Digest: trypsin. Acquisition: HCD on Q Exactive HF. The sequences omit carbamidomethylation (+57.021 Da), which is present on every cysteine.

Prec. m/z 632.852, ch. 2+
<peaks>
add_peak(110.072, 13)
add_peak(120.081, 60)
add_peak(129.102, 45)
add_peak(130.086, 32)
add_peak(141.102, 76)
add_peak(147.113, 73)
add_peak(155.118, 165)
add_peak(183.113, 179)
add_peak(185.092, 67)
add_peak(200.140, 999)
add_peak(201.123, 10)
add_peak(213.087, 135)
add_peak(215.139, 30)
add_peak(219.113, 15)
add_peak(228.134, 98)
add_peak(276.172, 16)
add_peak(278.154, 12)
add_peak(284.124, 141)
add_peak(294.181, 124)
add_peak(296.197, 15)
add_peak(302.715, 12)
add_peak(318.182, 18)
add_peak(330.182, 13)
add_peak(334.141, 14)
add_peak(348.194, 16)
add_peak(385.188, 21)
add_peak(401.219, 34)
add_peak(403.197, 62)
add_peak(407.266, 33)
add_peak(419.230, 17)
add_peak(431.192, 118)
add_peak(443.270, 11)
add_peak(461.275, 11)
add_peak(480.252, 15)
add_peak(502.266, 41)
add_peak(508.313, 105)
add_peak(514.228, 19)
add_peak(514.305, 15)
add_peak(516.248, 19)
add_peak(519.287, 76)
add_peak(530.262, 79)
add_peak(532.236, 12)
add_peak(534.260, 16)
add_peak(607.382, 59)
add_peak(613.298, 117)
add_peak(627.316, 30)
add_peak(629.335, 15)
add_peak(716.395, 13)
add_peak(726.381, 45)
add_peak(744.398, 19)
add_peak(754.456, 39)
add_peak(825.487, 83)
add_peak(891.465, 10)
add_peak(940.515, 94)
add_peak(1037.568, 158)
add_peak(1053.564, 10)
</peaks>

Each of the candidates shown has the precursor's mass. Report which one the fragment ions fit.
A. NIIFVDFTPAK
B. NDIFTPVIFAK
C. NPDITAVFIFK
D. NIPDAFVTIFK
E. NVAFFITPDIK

Option D: NIPDAFVTIFK. Matched b and y ions per candidate: 4 for A, 1 for B, 4 for C, 11 for D and 1 for E.

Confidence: high, 99%
Peaks accounted for: y1 at 147.113 | y2 at 294.181 | y3 at 407.266 | y4 at 508.313 | y5 at 607.382 | y6 at 754.456 | y7 at 825.487 | y8 at 940.515 | y9 at 1037.568 | y9++ at 519.287 | b2 at 228.134 | y1-H2O at 129.102 | y1-NH3 at 130.086 | y2-H2O at 276.172 | a2 at 200.140 | int(VT-H2O) at 183.113 | int(PD-CO) at 185.092 | int(VT) at 201.123 | int(PD) at 213.087 | int(TI) at 215.139 | int(AF) at 219.113 | int(PDA) at 284.124 | int(AFV) at 318.182 | int(FVT-H2O) at 330.182 | int(DAF) at 334.141 | int(FVT) at 348.194 | int(AFVT) at 419.230 | int(PDAF) at 431.192 | int(FVTI) at 461.275 | int(PDAFV) at 530.262 | imm F at 120.081